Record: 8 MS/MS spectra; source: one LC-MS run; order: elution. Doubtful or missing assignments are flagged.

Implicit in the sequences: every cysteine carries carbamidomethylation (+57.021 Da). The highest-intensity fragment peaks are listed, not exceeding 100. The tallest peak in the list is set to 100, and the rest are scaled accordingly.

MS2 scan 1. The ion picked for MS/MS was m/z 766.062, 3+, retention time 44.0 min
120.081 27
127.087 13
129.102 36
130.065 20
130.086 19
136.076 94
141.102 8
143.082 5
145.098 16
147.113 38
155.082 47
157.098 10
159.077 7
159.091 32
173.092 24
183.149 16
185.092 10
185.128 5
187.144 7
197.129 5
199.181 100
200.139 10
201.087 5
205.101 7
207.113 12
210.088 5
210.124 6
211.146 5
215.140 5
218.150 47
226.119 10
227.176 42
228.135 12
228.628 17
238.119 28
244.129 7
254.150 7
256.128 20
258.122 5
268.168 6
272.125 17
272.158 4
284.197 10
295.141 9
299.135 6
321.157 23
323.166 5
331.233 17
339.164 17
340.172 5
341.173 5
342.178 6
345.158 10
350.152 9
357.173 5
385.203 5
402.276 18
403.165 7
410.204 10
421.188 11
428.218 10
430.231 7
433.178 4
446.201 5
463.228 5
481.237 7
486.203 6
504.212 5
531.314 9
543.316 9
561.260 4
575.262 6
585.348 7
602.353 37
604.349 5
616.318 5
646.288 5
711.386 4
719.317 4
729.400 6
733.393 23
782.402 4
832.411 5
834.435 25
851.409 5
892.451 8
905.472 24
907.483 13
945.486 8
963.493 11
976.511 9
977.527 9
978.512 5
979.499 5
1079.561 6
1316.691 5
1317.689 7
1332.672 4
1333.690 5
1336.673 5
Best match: LLGTSAWYAPGTTAATMAEAIAK at M+1 (99%)
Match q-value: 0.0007
Measured neutral mass: 2295.164 Da (M+1 peak)
Order not fixed by the main ion series: T4-A6, P10-T13
Fragment annotation:
* 147.11 = y1
* 218.15 = y2
* 331.23 = y3
* 402.28 = y4
* 531.31 = y5
* 602.35 = y6
* 733.39 = y7
* 834.44 = y8
* 905.47 = y9
* 976.51 = y10
* 1332.67 = y14
* 227.18 = b2
* 284.20 = b3
* 543.32 = b6
* 729.40 = b7
* 892.45 = b8
* 963.49 = b9
* 129.10 = y1-H2O
* 130.09 = y1-NH3
* 200.14 = y2-H2O
* 711.39 = b7-H2O
* 945.49 = b9-H2O
* 199.18 = a2
* 127.09 = internal-PG-CO
* 143.08 = internal-AA
* 145.10 = internal-TA-CO
* 155.08 = internal-PG
* 159.08 = internal-GT
* 173.09 = internal-TA
* 185.13 = internal-AI
* 201.09 = internal-AE
* 226.12 = internal-APG
* 238.12 = internal-PGT-H2O
* 244.13 = internal-TAA
* 254.15 = internal-LGT-H2O
* 256.13 = internal-PGT
* 258.12 = internal-AW
* 272.13 = internal-AEA
* 272.16 = internal-LGT
* 345.16 = internal-SAW
* 350.15 = internal-WY
* 403.17 = internal-MAEA
* 421.19 = internal-AWY
* 433.18 = internal-TMAE
* 446.20 = internal-TSAW
* 136.08 = imm(Y)
* 159.09 = imm(W)

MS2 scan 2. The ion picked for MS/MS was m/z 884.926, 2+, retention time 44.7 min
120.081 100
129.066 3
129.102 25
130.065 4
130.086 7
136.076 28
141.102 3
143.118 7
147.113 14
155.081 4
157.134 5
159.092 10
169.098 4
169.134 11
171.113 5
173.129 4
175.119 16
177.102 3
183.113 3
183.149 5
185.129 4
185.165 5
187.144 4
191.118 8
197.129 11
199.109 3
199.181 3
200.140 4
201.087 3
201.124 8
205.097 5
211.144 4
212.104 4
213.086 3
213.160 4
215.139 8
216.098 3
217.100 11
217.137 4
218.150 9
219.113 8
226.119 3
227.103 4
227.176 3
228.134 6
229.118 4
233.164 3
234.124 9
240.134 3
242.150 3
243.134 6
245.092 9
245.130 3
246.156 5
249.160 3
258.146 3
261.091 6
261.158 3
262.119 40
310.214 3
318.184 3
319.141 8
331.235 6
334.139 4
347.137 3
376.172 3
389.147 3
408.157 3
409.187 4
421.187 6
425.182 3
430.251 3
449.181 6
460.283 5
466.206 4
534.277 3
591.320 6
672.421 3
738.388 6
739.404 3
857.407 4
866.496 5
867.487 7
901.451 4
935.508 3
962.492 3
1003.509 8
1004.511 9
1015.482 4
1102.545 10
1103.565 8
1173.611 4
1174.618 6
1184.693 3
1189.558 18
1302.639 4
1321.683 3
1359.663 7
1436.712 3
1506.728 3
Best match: FNFGISSNYFMEIAK at M+1 (99%)
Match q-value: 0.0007
Measured neutral mass: 1767.837 Da (M+1 peak)
Order not fixed by the main ion series: F1-N2
Fragment annotation:
* 147.11 = y1
* 218.15 = y2
* 331.24 = y3
* 460.28 = y4
* 591.32 = y5
* 738.39 = y6
* 901.45 = y7
* 1015.48 = y8
* 1189.56 = y10
* 1302.64 = y11
* 1359.66 = y12
* 1506.73 = y13
* 262.12 = b2
* 409.19 = b3
* 466.21 = b4
* 129.10 = y1-H2O
* 130.09 = y1-NH3
* 200.14 = y2-H2O
* 201.12 = y2-NH3
* 245.09 = b2-NH3
* 449.18 = b4-NH3
* 234.12 = a2
* 143.12 = internal-GI-CO
* 157.13 = internal-IA-CO
* 171.11 = internal-GI
* 177.10 = internal-FG-CO
* 185.13 = internal-IA
* 205.10 = internal-FG
* 215.14 = internal-EI-CO
* 240.13 = internal-GIS-H2O
* 243.13 = internal-EI
* 258.15 = internal-GIS
* 261.09 = internal-ME
* 318.18 = internal-FGI
* 319.14 = internal-NFG
* 408.16 = internal-FME
* 425.18 = internal-NYF
* 120.08 = imm(F)
* 136.08 = imm(Y)

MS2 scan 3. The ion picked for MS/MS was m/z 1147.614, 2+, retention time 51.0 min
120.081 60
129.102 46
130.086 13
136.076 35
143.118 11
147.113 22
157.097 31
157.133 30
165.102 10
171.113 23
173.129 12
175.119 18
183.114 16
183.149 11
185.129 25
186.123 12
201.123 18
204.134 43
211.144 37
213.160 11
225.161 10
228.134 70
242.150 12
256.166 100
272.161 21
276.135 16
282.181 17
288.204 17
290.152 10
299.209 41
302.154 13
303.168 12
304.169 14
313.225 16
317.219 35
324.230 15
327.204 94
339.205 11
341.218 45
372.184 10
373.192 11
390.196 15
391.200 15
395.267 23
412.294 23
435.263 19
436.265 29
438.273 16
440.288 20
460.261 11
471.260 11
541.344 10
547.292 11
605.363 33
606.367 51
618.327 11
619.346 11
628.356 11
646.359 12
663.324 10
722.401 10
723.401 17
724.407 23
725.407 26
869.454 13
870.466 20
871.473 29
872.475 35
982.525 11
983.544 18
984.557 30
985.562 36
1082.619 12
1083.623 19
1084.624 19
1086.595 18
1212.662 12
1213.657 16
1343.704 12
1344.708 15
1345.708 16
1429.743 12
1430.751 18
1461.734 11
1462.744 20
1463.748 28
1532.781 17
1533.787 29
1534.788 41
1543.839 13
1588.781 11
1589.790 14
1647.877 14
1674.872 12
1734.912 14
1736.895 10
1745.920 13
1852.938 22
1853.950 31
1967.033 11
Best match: no peptide assigned
Measured neutral mass: 2293.213 Da

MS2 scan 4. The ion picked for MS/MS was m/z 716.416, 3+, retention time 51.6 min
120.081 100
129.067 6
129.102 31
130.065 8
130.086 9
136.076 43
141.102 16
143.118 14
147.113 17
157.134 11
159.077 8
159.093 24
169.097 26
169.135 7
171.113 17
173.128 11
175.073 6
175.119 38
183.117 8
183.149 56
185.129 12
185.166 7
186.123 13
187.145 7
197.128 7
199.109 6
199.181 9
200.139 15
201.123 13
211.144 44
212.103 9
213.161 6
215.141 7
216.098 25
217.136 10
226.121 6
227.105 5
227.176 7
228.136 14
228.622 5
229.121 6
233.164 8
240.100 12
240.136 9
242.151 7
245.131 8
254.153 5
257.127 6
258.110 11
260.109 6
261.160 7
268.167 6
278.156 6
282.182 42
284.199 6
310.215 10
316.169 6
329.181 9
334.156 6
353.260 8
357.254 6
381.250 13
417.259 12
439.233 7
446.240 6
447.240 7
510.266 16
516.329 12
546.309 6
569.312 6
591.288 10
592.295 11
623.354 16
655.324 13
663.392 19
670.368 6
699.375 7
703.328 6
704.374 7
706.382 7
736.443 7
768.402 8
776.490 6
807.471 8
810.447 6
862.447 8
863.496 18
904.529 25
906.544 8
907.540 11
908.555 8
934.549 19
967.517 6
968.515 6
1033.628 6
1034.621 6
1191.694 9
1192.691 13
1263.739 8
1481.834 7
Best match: LGIPLAVSMAGTVASLFVGGKR at M+3 (99%)
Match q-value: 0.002
Measured neutral mass: 2146.226 Da (M+3 peak)
Order not fixed by the main ion series: L1-G2, L5-A10, G11-T12, G19-K21
Fragment annotation:
* 175.12 = y1
* 417.26 = y4
* 516.33 = y5
* 663.39 = y6
* 776.49 = y7
* 863.50 = y8
* 934.55 = y9
* 1033.63 = y10
* 1191.69 = y12
* 171.11 = b2
* 284.20 = b3
* 381.25 = b4
* 1481.83 = b16
* 623.35 = y13-NH3++
* 1192.69 = b13-H2O
* 143.12 = a2
* 260.11 = internal-MAG
* 268.17 = internal-GIP
* 282.18 = internal-PLA
* 329.18 = internal-AGTV
* 120.08 = imm(F)

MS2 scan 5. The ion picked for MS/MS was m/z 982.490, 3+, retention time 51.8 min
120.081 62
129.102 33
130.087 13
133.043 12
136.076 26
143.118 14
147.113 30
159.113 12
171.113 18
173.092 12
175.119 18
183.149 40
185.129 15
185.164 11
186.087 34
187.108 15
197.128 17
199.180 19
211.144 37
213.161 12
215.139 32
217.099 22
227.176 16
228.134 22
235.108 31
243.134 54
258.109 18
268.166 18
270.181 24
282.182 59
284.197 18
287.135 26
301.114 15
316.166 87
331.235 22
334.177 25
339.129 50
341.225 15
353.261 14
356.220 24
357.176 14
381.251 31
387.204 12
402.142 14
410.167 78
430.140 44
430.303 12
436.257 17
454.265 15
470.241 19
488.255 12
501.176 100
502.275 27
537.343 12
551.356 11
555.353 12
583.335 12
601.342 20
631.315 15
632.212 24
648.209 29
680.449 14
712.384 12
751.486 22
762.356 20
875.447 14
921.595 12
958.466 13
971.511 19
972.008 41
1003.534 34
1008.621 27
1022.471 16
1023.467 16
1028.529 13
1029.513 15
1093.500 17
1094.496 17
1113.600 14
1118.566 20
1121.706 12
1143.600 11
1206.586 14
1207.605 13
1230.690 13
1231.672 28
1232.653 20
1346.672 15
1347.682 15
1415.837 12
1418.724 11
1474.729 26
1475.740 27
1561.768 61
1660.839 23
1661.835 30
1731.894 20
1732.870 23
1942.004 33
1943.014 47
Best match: Q(deam)TGCAMLAEASVQEVMDLSAVAHLVAIK at M+2 (85%) or QTGCAMLAEASVQ(deam)EVMDLSAVAHLVAIK at M+2 (5%)
Measured neutral mass: 2944.448 Da (M+2 peak)
Order not fixed by the main ion series: Q1-D17, A20-V21, H23-L24, A26-I27
Fragment annotation, taking the likeliest candidate:
* 147.11 = y1
* 331.24 = y3
* 430.30 = y4
* 680.45 = y6
* 751.49 = y7
* 921.60 = y9
* 1008.62 = y10
* 1121.71 = y11
* 129.10 = y1-H2O
* 130.09 = y1-NH3
* 430.14 = b4-H2O
* 501.18 = b5-H2O
* 632.21 = b6-H2O
* 133.04 = imm(C(cam))

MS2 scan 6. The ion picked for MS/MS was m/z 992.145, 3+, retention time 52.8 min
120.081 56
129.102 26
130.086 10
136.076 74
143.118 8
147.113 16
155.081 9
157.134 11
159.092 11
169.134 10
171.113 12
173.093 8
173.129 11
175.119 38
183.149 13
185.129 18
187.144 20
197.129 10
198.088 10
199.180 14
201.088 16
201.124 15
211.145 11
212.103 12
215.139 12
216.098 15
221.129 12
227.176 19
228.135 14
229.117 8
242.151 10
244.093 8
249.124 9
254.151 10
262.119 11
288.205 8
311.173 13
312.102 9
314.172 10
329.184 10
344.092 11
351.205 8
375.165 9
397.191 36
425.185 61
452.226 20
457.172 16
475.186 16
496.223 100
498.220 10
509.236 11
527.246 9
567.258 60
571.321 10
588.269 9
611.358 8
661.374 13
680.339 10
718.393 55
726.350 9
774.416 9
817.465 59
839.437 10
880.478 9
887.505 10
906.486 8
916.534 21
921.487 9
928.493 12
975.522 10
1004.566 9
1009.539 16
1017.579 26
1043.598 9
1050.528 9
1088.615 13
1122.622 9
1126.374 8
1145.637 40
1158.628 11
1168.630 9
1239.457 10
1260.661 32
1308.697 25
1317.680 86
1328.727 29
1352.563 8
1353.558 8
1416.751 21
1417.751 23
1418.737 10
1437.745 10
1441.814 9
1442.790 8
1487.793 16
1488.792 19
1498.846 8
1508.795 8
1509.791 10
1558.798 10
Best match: FNEEFNDDDLLLAEYGATVVGMEILR at M+1 (98%)
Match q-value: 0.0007
Measured neutral mass: 2973.413 Da (M+1 peak)
Order not fixed by the main ion series: F1-N2, E3-L11, M22-I24
Fragment annotation:
* 175.12 = y1
* 288.21 = y2
* 661.37 = y5
* 718.39 = y6
* 817.47 = y7
* 916.53 = y8
* 1017.58 = y9
* 1088.62 = y10
* 1145.64 = y11
* 1308.70 = y12
* 1437.75 = y13
* 1508.80 = y14
* 262.12 = b2
* 1352.56 = b11
* 314.17 = internal-LAE
* 329.18 = internal-GATV
* 120.08 = imm(F)
* 136.08 = imm(Y)
* 1353.56 = b11 iso1
* 1509.79 = y14 iso1

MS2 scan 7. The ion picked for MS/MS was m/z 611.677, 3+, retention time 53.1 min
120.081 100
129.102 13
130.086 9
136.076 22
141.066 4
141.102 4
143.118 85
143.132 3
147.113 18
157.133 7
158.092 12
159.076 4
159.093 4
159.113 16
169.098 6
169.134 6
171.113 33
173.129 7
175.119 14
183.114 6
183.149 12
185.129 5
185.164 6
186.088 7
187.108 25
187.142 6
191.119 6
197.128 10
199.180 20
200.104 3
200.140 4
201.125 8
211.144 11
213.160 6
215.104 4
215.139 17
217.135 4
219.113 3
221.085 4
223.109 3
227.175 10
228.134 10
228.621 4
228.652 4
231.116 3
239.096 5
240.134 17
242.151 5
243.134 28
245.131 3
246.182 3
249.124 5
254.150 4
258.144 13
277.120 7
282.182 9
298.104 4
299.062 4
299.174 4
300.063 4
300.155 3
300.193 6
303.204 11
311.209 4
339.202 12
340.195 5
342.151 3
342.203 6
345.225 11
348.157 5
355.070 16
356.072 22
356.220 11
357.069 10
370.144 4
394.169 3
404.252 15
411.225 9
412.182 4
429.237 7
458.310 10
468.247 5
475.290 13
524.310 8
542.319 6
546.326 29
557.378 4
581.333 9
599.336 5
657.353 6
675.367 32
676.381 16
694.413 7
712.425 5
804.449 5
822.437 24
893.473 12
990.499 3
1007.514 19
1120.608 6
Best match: GLSVLELINAFEAATGVK at M+1 (99%)
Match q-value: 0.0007
Measured neutral mass: 1832.009 Da (M+1 peak)
Order not fixed by the main ion series: G1-L2, V4-E6
Fragment annotation:
* 147.11 = y1
* 246.18 = y2
* 303.20 = y3
* 404.25 = y4
* 475.29 = y5
* 546.33 = y6
* 675.37 = y7
* 822.44 = y8
* 893.47 = y9
* 1007.51 = y10
* 1120.61 = y11
* 171.11 = b2
* 258.14 = b3
* 599.34 = b6
* 712.43 = b7
* 129.10 = y1-H2O
* 130.09 = y1-NH3
* 657.35 = y7-H2O
* 990.50 = y10-NH3
* 240.13 = b3-H2O
* 339.20 = b4-H2O
* 581.33 = b6-H2O
* 694.41 = b7-H2O
* 143.12 = a2
* 141.07 = internal-TG-H2O
* 158.09 = internal-NA-CO
* 159.08 = internal-TG
* 159.11 = internal-SV-CO
* 169.10 = internal-SV-H2O
* 173.13 = internal-LS-CO
* 183.11 = internal-LS-H2O
* 185.16 = internal-VL-CO
* 186.09 = internal-NA
* 187.11 = internal-SV
* 191.12 = internal-AF-CO
* 199.18 = internal-LI-CO
* 200.14 = internal-IN-CO
* 201.13 = internal-LS
* 213.16 = internal-VL
* 215.14 = internal-LE-CO
* 219.11 = internal-AF
* 227.18 = internal-LI
* 228.13 = internal-IN
* 243.13 = internal-LE
* 249.12 = internal-FE-CO
* 277.12 = internal-FE
* 282.18 = internal-LSV-H2O
* 299.17 = internal-INA
* 300.19 = internal-LSV
* 342.20 = internal-VLE
* 348.16 = internal-AFE
* 356.22 = internal-LEL
* 429.24 = internal-SVLE
* 120.08 = imm(F)

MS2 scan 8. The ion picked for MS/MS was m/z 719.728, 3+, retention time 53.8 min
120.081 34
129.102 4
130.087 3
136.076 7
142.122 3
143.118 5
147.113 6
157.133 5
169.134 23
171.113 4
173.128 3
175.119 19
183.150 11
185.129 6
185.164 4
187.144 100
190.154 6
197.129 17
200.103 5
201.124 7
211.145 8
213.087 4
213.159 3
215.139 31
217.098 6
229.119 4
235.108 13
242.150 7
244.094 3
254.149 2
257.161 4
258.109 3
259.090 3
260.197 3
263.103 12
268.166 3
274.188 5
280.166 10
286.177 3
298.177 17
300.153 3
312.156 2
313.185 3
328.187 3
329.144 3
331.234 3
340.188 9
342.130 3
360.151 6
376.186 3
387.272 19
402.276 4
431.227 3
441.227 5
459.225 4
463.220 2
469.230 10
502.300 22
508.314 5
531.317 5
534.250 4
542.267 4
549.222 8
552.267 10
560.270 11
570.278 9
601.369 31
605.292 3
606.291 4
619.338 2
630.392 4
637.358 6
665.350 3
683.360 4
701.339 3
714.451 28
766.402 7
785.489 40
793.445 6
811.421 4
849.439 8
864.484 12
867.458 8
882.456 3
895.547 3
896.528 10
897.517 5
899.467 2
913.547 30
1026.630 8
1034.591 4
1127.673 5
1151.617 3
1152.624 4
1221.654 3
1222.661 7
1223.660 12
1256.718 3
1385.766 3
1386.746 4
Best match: FDPVTPLEETLQALVDIVR at M+2 (99%)
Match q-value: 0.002
Measured neutral mass: 2156.162 Da (M+2 peak)
Order not fixed by the main ion series: F1-D2, P3-V4, P6-L7
Fragment annotation:
* 175.12 = y1
* 274.19 = y2
* 387.27 = y3
* 502.30 = y4
* 601.37 = y5
* 714.45 = y6
* 785.49 = y7
* 913.55 = y8
* 1026.63 = y9
* 1127.67 = y10
* 1256.72 = y11
* 1385.77 = y12
* 263.10 = b2
* 459.23 = b4
* 560.27 = b5
* 257.16 = y2-NH3
* 896.53 = y8-NH3
* 542.27 = b5-H2O
* 235.11 = a2
* 431.23 = a4
* 280.17 = internal-PVT-H2O
* 298.18 = internal-PVT
* 312.16 = internal-DPV
* 313.19 = internal-LQA
* 328.19 = internal-LVD
* 340.19 = internal-PLE
* 469.23 = internal-PLEE
* 508.31 = internal-PVTPL
* 570.28 = internal-PLEET
* 637.36 = internal-PVTPLE
* 683.36 = internal-PLEETL
* 120.08 = imm(F)

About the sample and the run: enzyme=trypsin. Instrument: Q Exactive HF (fragmentation by HCD).